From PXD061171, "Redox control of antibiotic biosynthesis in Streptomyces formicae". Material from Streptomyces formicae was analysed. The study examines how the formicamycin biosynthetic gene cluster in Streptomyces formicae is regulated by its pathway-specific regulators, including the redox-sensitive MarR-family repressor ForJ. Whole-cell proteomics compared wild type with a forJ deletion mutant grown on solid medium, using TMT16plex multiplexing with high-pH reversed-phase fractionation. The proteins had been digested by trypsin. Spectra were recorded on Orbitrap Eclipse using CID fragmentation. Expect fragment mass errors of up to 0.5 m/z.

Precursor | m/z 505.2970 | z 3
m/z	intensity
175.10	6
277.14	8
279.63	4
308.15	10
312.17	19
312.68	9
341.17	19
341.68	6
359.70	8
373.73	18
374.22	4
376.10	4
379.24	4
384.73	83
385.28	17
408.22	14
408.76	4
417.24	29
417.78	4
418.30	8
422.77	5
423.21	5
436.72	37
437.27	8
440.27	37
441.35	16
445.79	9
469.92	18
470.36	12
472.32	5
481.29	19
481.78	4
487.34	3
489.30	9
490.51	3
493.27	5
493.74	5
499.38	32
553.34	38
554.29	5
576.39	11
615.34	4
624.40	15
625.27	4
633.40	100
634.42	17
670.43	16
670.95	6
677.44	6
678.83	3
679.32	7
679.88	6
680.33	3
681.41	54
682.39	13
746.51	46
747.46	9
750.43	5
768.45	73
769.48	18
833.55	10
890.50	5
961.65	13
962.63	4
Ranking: {"(tmtpro)-IASGISGAIQHR": 0.99}
Molecular formula: C59[13C]7H113N19[15N]2O19
Calculated mass: 1512.8697 Da
Explained intensity: 81%
Bonds covered: 10 of 11
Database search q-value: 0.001
Measured neutral mass: 1512.869 Da
Termini: one end was not made by the enzyme
Order taken from the database: I1-A2
Interpreted peaks: 175.10 y1 | 312.17 y2 | 440.27 y3 | 553.34 y4 | 277.14 y4²⁺ | 624.40 y5 | 312.68 y5²⁺ | 681.41 y6 | 341.17 y6²⁺ | 768.45 y7 | 384.73 y7²⁺ | 469.92 y9²⁺ | 489.30 b2 | 576.39 b3 | 633.40 b4 | 746.51 b5 | 373.73 b5²⁺ | 833.55 b6 | 417.24 b6²⁺ | 890.50 b7 | 445.79 b7²⁺ | 961.65 b8 | 481.29 b8²⁺ | 670.43 b11²⁺ | 423.21 y3-NH3 | 750.43 y7-H2O | 615.34 b4-H2O | 436.72 b7-H2O²⁺ | 499.38 parent-H2O³⁺ | 554.29 y4 isotope | 625.27 y5 isotope | 634.42 b4 isotope | 682.39 y6 isotope | 747.46 b5 isotope | 769.48 y7 isotope | 962.63 b8 isotope